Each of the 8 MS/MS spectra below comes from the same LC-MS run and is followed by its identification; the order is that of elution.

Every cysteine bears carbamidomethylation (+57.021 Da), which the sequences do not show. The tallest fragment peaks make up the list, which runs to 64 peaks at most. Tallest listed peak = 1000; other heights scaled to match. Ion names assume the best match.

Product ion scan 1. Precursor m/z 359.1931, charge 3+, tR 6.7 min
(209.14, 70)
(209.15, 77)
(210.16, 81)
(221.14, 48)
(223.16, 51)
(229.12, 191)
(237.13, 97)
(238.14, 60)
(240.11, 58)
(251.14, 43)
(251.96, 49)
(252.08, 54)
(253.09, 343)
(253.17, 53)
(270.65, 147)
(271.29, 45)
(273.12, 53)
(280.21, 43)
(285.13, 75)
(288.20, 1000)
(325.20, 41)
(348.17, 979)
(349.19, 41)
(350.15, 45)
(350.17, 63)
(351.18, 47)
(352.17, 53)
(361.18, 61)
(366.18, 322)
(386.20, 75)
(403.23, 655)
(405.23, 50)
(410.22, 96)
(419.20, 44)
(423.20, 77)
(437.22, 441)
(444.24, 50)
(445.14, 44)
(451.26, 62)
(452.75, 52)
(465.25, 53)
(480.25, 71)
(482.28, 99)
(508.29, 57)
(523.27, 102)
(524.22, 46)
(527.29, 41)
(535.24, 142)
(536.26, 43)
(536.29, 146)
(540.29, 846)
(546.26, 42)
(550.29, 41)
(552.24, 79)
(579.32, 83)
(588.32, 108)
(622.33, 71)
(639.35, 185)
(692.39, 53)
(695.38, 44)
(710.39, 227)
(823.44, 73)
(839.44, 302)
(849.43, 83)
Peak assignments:
y2 288.20
y3 403.23
y4 540.29
y4++ 270.65
y5 639.35
y6 710.39
y7 839.44
b2 237.13
b3 366.18
b4 437.22
b5 536.29
y3-NH3 386.20
y4-NH3 523.27
y5-NH3 622.33
y6-H2O 692.39
b3-H2O 348.17
b4-H2O 419.20
a2 209.14
a5 508.29
int VE 229.12
int HD 253.09
int AVHD 423.20
int VHDI 465.25
ID: HVEAVHDIR (almost certain, 99%)

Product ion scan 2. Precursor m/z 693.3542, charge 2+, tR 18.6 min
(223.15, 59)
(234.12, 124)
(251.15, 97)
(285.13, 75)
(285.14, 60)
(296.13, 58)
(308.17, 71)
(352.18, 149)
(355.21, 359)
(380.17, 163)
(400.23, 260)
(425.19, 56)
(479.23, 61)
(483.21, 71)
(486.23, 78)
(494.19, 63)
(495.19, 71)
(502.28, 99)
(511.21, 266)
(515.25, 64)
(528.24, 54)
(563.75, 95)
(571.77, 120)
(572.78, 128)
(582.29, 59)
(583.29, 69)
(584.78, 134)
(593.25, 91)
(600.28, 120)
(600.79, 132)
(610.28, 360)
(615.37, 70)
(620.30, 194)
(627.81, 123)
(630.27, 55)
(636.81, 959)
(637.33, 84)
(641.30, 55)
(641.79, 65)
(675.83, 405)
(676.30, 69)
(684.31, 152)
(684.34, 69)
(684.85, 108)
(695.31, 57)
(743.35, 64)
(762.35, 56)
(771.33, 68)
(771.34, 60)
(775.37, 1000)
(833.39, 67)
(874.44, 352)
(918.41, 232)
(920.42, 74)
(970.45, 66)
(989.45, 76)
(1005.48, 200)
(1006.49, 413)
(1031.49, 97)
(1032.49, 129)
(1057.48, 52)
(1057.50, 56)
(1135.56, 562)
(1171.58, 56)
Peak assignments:
y3 355.21
y4 502.28
y5 615.37
y10 1135.56
y11++ 636.81
b2 251.15
b3 308.17
b5 479.23
b7 771.34
b9 1031.49
b10++ 584.78
b11++ 620.30
y11-H2O++ 627.81
b6-NH3++ 296.13
a2 223.15
a7 743.35
parent-H2O++ 684.34
parent-NH3++ 684.85
ID: LHGGNEYLFHAK (almost certain, 99%)
Apparently also in the isolation window: NAGHMVPYDQPR [z=2] - b4 380.17, y3 400.23, b5 511.21, b6 610.28, y6 775.37, y7 874.44, y8 1005.48

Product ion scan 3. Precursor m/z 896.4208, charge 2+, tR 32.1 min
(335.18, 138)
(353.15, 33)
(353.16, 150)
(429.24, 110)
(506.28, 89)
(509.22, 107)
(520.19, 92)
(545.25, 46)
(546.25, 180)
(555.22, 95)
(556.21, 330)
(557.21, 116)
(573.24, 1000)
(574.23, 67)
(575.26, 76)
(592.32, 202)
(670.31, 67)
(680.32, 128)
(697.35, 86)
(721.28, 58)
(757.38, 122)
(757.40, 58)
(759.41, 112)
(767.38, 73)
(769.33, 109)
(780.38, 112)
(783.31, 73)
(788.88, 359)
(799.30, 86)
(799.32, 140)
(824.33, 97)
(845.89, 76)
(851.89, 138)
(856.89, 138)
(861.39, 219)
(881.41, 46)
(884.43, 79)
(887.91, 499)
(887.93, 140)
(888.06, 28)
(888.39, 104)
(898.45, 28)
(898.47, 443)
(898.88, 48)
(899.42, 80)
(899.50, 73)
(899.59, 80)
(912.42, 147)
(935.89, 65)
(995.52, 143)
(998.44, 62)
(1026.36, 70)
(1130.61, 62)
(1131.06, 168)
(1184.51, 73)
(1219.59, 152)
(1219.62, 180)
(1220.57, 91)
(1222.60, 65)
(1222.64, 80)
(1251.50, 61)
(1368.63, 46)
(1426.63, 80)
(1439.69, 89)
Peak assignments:
y6 592.32
y12 1219.59
y14 1439.69
y15++ 788.88
y16++ 845.89
b3 353.16
b5 573.24
b7 799.32
b8 912.42
b5-H2O 555.22
b5-NH3 556.21
b13-H2O 1368.63
b14-NH3 1426.63
a5 545.25
a8 884.43
parent-NH3++ 887.91
ID: TNHGYPELNSSSVGMAK (highly likely, 90%)

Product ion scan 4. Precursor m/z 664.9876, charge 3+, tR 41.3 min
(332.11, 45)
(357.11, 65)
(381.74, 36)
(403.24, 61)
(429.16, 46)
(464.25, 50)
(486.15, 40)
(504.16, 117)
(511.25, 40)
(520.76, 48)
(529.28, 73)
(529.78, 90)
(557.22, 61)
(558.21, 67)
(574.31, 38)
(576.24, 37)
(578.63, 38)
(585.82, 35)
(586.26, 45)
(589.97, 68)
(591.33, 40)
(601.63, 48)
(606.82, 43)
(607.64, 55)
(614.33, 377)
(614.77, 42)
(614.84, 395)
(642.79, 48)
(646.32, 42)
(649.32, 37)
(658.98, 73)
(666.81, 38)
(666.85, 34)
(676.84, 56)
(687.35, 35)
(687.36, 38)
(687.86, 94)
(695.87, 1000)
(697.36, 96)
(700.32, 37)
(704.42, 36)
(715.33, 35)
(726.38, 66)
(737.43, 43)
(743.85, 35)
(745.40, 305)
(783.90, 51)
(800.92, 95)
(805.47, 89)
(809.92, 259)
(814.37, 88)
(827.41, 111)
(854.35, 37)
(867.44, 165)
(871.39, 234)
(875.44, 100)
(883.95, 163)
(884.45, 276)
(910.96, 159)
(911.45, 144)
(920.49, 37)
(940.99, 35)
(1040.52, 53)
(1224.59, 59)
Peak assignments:
y4 591.33
y5 704.42
y6 805.47
y6++ 403.24
y7 920.49
y8++ 529.28
y9++ 585.82
y10++ 614.33
y11++ 695.87
y12++ 745.40
y13++ 809.92
y14++ 867.44
y14+++ 578.63
y15++ 910.96
b5 504.16
y4-NH3 574.31
y8-NH3 1040.52
y8-NH3++ 520.76
y11-NH3++ 687.35
y13-H2O++ 800.92
b4-H2O 357.11
b5-H2O 486.15
parent-H2O+++ 658.98
int SDE 332.11
y8++ M+1 529.78
y10++ M+1 614.84
ID: GDSDEVYGLHDTIYRPR (almost certain, 99%)

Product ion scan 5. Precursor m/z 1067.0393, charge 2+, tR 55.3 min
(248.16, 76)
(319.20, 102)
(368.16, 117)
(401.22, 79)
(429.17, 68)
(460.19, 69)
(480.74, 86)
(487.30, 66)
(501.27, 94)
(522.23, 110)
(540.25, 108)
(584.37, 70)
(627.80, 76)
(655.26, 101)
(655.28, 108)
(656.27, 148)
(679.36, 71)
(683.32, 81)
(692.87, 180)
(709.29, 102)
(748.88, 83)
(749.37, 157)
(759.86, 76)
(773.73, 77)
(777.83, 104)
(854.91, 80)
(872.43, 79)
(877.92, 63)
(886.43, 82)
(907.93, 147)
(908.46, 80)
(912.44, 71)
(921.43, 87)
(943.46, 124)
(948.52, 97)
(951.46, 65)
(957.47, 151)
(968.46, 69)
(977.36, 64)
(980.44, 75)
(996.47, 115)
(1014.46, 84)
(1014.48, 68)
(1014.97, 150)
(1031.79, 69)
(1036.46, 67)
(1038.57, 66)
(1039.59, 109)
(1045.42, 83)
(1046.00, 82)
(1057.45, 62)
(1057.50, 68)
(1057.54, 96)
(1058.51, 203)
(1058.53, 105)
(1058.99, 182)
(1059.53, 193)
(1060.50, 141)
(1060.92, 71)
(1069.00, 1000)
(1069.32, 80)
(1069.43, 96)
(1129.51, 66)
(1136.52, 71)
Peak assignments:
y2 248.16
y3 319.20
y7 749.37
b7 886.43
b8 957.47
b12++ 692.87
b15++ 872.43
b16++ 907.93
b17++ 943.46
y5-H2O 501.27
y10-H2O 1059.53
y10-NH3 1060.50
y13-H2O++ 679.36
b11-NH3++ 627.80
b13-NH3++ 748.88
parent-NH3++ 1058.53
ID: REEELTQAVTNIETEAATK (highly likely, 90%)

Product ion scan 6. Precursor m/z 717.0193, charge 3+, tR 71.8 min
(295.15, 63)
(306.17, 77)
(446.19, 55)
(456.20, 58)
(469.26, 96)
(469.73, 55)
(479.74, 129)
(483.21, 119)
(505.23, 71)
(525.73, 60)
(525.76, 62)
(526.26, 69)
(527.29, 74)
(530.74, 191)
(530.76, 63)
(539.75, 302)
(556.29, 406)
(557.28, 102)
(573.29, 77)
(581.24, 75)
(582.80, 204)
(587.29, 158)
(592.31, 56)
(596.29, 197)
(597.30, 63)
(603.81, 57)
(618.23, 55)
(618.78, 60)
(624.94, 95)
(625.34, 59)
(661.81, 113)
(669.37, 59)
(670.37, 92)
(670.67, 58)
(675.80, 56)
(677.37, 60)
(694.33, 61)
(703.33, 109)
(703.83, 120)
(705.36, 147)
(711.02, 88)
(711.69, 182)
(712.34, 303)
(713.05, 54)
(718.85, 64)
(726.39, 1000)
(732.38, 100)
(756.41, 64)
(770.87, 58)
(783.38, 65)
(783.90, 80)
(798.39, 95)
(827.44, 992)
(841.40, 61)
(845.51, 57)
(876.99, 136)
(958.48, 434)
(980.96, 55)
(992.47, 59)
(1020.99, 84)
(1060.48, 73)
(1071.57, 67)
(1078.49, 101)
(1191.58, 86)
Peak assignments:
y3 469.26
y4 556.29
y5 669.37
y6 726.39
y7 827.44
y8 958.48
y8++ 479.74
y9 1071.57
b7 732.38
b11 1078.49
b11++ 539.75
b12 1191.58
b12++ 596.29
b13++ 661.81
b14++ 712.34
y9-H2O++ 527.29
y18-H2O++ 980.96
b11-H2O 1060.48
b11-H2O++ 530.74
b12-H2O++ 587.29
b14-H2O++ 703.33
b14-NH3++ 703.83
parent-H2O+++ 711.02
int FF 295.15
ID: IGPQHQAGSDSLMTGLSFFR (highly likely, 90%)

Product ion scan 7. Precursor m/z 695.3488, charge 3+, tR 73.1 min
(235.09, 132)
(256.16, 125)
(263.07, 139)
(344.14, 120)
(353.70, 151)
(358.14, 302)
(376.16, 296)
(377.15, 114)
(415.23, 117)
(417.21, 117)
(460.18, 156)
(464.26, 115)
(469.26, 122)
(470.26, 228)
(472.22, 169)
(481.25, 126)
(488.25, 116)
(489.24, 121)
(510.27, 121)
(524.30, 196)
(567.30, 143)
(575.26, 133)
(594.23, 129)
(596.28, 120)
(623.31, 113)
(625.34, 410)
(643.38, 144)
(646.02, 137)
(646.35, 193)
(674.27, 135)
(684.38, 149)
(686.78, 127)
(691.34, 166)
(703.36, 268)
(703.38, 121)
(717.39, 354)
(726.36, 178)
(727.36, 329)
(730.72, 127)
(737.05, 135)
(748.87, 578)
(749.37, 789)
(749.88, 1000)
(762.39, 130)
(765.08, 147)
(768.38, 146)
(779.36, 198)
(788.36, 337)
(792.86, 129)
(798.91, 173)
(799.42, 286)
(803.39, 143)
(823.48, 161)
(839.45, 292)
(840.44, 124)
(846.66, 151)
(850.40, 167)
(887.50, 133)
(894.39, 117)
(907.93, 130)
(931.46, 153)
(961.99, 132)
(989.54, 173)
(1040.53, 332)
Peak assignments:
y4 469.26
y6 625.34
y8 823.48
y10 1040.53
y14++ 748.87
b2 263.07
b3 376.16
b4 489.24
y13-H2O++ 691.34
b3-H2O 358.14
int VVG 256.16
y14++ M+1 749.37
y14++ M+2 749.88
ID: DM(ox)IIVPEMVGCVVGVHQGK (highly likely, 90%)

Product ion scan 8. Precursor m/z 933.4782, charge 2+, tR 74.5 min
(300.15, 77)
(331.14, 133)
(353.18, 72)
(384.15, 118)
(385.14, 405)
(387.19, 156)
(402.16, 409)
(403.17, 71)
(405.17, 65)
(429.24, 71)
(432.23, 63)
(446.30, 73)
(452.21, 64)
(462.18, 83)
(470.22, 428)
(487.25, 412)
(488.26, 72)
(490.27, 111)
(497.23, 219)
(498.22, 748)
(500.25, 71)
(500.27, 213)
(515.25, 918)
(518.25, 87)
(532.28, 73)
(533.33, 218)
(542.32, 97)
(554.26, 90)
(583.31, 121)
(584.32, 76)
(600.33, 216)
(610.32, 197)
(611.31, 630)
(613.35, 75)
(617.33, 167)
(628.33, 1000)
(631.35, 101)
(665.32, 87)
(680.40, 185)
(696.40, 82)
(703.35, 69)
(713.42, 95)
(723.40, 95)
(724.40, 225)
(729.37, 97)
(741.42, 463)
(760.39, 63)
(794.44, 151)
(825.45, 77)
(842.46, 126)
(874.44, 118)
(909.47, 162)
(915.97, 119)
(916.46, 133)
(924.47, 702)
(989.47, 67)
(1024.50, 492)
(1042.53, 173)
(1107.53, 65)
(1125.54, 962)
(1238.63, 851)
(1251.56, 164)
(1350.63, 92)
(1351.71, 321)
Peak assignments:
y4 446.30
y5 533.33
y6 680.40
y7 794.44
y8 909.47
y9 1024.50
y10 1125.54
y11 1238.63
y12 1351.71
b4 402.16
b5 515.25
b6 628.33
b7 741.42
b8 842.46
y10-H2O 1107.53
b4-H2O 384.15
b4-NH3 385.14
b5-H2O 497.23
b5-NH3 498.22
b6-H2O 610.32
b6-NH3 611.31
b7-H2O 723.40
a5 487.25
a6 600.33
a7 713.42
parent-H2O++ 924.47
int ASDI 387.19
int SDII 429.24
ID: QASDIILTDDNFSSIVK (almost certain, 99%)
Apparently also in the isolation window: AVCMLSNTTAIAEAWAR [z=2] - b3 331.14, y3 432.23, b4 462.18, y6 703.35

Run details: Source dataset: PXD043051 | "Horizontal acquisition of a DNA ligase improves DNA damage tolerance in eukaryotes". Species of origin: Adineta vaga. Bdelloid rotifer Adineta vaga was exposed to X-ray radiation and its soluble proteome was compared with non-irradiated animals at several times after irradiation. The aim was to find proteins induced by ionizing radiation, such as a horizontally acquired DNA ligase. Recorded for this sample: material: whole animal soluble protein extract. Proteins were proteolysed with trypsin. Instrument for these spectra: timsTOF Pro.